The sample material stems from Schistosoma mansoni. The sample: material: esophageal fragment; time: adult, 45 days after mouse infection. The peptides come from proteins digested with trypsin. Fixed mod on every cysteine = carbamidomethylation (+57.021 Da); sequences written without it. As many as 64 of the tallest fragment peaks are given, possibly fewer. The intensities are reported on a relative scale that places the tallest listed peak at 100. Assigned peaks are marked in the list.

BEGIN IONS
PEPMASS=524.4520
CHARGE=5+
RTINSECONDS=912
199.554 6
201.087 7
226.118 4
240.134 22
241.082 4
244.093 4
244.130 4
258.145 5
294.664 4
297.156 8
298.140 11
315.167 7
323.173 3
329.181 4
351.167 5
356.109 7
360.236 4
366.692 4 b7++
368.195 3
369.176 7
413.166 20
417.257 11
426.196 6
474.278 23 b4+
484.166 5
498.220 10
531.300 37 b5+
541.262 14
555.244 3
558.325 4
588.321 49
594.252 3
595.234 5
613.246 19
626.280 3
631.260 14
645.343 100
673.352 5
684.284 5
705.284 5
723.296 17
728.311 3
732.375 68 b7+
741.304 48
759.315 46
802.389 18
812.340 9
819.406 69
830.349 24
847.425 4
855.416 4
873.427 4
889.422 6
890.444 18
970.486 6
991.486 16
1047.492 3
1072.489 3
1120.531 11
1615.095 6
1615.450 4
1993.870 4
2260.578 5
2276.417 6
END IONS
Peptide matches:
- GRLFGSNMNIADMPCSVHLLDDR, low
Neutral mass: 2617.224 Da